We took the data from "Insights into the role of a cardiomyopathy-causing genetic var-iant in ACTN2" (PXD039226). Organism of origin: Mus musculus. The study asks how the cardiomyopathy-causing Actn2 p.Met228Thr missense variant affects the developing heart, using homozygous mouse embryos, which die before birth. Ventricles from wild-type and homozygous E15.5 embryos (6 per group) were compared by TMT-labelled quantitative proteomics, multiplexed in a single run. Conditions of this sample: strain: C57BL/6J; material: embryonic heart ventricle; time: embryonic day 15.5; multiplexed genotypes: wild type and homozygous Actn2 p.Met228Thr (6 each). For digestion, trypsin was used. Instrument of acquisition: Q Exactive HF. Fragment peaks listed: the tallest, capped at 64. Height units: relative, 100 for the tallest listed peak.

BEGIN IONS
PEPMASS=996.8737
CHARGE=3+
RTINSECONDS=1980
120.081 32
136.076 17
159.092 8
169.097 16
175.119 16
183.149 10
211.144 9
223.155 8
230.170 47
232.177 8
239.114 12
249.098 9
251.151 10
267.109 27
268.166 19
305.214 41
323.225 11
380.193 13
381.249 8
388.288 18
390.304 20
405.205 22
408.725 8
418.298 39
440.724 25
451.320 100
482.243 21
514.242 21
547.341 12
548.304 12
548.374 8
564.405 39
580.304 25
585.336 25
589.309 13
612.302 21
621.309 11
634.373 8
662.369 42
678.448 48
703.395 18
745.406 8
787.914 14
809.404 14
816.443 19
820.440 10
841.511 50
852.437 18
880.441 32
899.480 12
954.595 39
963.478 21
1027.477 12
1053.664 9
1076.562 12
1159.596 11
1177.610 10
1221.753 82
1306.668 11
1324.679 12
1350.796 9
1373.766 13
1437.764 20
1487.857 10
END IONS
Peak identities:
Imm-F: 120.08
Imm-Y: 136.08
int(PA): 169.10
int(LH-CO): 223.16
int(HE-CO): 239.11
int(HE-H2O): 249.10
int(LH): 251.15
int(HE): 267.11
int(PAV): 268.17
tag ion: 305.21
int(LHE): 380.19
int(PAVL): 381.25
a1: 390.30
b1: 418.30
y1: 451.32
b2: 547.34
y2: 564.41
a3: 634.37
b3: 662.37
y3: 678.45
b4-CH4SO: 745.41
b4: 809.40
b5-CH4SO: 816.44
y4: 841.51
b5: 880.44
y5: 954.60
b6-CH4SO: 963.48
b6: 1027.48
y6: 1053.66
b7-CH4SO: 1076.56
b8-CH4SO: 1177.61
y8: 1221.75
b9-CH4SO: 1324.68
y9: 1350.80
b10-CH4SO: 1437.76
y10: 1487.86
Top hit: [+304.2071]-IEDM[+15.9949]AM[+15.9949]LTFLHEPAVLYNLK[+304.2071]
ID confidence: high, 99%
Other candidates: none
Elemental formula: C124[13C]14H220N26[15N]4O38S2 | Precursor mass error: -0.2 ppm | Explained intensity: 66% | Measured neutral mass: 2987.599 Da